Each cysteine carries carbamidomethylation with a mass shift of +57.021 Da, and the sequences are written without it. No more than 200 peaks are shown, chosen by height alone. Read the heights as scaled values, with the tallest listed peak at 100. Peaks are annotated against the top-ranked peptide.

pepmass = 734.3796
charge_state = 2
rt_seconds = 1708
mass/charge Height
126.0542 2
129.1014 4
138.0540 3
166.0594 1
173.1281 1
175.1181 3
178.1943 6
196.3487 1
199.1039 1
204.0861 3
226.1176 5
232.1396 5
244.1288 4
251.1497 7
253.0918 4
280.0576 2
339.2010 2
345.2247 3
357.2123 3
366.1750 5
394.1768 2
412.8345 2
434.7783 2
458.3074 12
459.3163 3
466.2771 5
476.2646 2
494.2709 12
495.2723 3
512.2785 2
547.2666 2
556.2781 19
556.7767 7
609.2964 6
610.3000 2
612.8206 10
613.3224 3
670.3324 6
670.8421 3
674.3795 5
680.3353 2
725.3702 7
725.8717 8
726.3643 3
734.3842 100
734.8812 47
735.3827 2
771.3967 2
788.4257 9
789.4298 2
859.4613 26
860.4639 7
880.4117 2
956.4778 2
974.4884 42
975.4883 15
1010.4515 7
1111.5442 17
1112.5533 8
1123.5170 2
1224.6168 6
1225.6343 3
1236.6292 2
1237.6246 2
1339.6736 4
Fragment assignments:
175.1181	y1
226.1176	b2-H2O
232.1396	y2
244.1288	b2
251.1497	LH internal
253.0918	HD internal
339.2010	b3-H2O
345.2247	y3
357.2123	b3
366.1750	DLH internal
458.3074	y4
466.2771	a4
476.2646	b4-H2O
494.2709	b4
495.2723	b4 M+1
547.2666	y10-H2O²⁺
556.2781	y10²⁺
556.7767	y10²⁺ M+1
609.2964	b5
610.3000	b5 M+1
612.8206	y11²⁺
613.3224	y11²⁺ M+1
670.3324	y12²⁺
674.3795	y6
680.3353	b6
725.3702	parent-H2O²⁺
725.8717	parent-NH3²⁺
734.3842	parent²⁺
734.8812	parent²⁺ M+1
735.3827	parent²⁺ M+2
771.3967	y7-NH3
788.4257	y7
789.4298	y7 M+1
859.4613	y8
860.4639	y8 M+1
956.4778	y9-H2O
974.4884	y9
975.4883	y9 M+1
1010.4515	b9
1111.5442	y10
1112.5533	y10 M+1
1224.6168	y11
1236.6292	b11
1237.6246	b11 M+1
1339.6736	y12
ID: KDLHDANTDLIGR
Confidence in the match: secure, 99%
Mass error: -2.1 ppm; Matched intensity: 90%; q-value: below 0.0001; From protein: Monocarboxylate transporter 1 (SLC16A1, P53985); Residues: 224-236; Taxon: Homo sapiens; Order not shown by the fragments: T8-D9

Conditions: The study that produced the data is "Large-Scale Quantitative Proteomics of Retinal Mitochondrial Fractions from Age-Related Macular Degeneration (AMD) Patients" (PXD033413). The sample originates from Homo sapiens. Proteins were subjected to digestion with trypsin. Spectra were acquired on Orbitrap Fusion Lumos.